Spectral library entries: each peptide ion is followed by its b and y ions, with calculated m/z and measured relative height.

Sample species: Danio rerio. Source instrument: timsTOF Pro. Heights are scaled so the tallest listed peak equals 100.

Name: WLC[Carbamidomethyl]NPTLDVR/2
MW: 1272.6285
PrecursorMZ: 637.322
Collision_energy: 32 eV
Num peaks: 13
274.1874 78 y2
300.1707 50 b2
389.2143 100 y3
460.2013 34 b3
502.2984 10 y4
574.2442 59 b4
603.3461 36 y5
671.2970 21 b5
700.3988 95 y6
814.4418 47 y7
974.4724 54 y8
1000.4557 9 b8
1087.5564 27 y9

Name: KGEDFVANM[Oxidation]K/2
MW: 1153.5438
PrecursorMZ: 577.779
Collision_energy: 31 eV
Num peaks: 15
294.1482 82 y2
315.1663 24 b3
408.1911 27 y3
430.1932 39 b4
479.2282 100 y4
577.2617 43 b5
578.2966 79 y5
676.3301 81 b6
725.3651 75 y6
747.3672 81 b7
840.3920 29 y7
861.4101 78 b8
969.4346 9 y8
1008.4455 27 b9
1026.4561 57 y9

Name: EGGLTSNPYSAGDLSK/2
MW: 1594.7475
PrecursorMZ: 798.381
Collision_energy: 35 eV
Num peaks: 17
244.0928 35 b3
347.2289 48 y3
357.1768 53 b4
458.2245 13 b5
519.2773 61 y5
545.2566 33 b6
590.3144 100 y6
659.2995 21 b7
677.3464 48 y7
756.3522 12 b8
840.4098 25 y8
937.4625 41 y9
1006.4476 45 b10
1051.5055 24 y10
1138.5375 28 y11
1239.5852 11 y12
1249.5331 14 b13

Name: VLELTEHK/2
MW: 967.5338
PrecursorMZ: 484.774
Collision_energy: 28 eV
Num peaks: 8
213.1598 23 b2
284.1717 37 y2
342.2024 24 b3
413.2143 38 y3
514.2620 100 y4
627.3461 58 y5
756.3887 44 y6
869.4727 15 y7

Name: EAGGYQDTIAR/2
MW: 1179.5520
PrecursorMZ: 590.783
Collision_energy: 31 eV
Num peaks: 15
246.1561 16 y2
258.1085 6 b3
315.1299 30 b4
359.2401 79 y3
460.2878 100 y4
478.1932 14 b5
575.3148 75 y5
606.2518 26 b6
703.3734 75 y6
822.3264 14 b8
866.4366 39 y7
923.4581 32 y8
935.4105 23 b9
980.4796 30 y9
1051.5167 12 y10

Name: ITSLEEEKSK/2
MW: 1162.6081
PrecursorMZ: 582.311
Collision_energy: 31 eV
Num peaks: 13
215.1390 32 b2
234.1448 20 y2
302.1711 7 b3
362.2398 32 y3
491.2824 89 y4
544.2977 20 b5
620.3250 35 y5
673.3403 23 b6
749.3676 100 y6
862.4517 49 y7
930.4778 6 b8
949.4836 94 y8
1050.5314 47 y9

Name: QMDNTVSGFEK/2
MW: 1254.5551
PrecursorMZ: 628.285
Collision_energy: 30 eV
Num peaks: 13
276.1554 39 y2
375.1333 7 b3
423.2238 51 y3
480.2453 58 y4
567.2773 100 y5
590.2239 43 b5
666.3457 76 y6
767.3934 30 y7
776.3243 21 b7
881.4363 33 y8
980.4142 7 b9
996.4633 15 y9
1127.5038 15 y10

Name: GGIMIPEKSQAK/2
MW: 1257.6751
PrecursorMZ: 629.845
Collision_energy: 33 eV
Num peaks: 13
228.1343 14 b3
346.2085 12 y3
359.1747 30 b4
433.2405 13 y4
472.2588 9 b5
561.3355 13 y5
569.3116 5 b6
690.3781 10 y6
787.4308 100 y7
900.5149 16 y8
1031.5554 5 y9
1041.5398 5 b10
1112.5769 4 b11

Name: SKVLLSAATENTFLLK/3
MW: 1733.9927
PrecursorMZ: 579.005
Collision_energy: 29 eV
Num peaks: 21
260.1969 27 y2
311.2021 86 y5 2+
315.2027 43 b3
350.2236 61 b7 2+
373.2809 67 y3
428.2867 61 b4
483.2687 30 y8 2+
518.7873 50 y9 2+
520.3494 31 y4
541.3708 74 b5
554.3058 26 y10 2+
621.3970 100 y5
628.4028 13 b6
699.4399 64 b7
735.4399 30 y6
770.4771 67 b8
864.4825 70 y7
871.5247 44 b9
965.5302 57 y8
1036.5674 31 y9
1107.6045 36 y10

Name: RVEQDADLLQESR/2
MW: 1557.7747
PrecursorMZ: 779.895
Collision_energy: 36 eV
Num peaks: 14
385.2194 69 b3
391.1936 38 y3
513.2780 49 b4
628.3049 100 b5
632.3362 62 y5
699.3420 12 b6
745.4203 96 y6
814.3690 94 b7
860.4472 45 y7
927.4531 39 b8
931.4843 38 y8
1040.5371 12 b9
1168.5957 44 b10
1297.6383 12 b11

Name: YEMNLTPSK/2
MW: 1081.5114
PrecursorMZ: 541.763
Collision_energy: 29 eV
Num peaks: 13
234.1448 11 y2
293.1132 40 b2
331.1976 100 y3
424.1537 7 b3
432.2453 38 y4
538.1966 5 b4
545.3293 17 y5
651.2807 22 b5
659.3723 26 y6
752.3284 8 b6
790.4128 26 y7
919.4553 2 y8
936.4131 3 b8

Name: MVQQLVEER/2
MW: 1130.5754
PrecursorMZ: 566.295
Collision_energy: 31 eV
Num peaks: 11
304.1616 50 y2
359.1747 46 b3
433.2041 81 y3
487.2333 9 b4
532.2725 100 y4
600.3174 9 b5
645.3566 64 y5
773.4152 45 y6
828.4284 25 b7
901.4738 63 y7
1000.5422 17 y8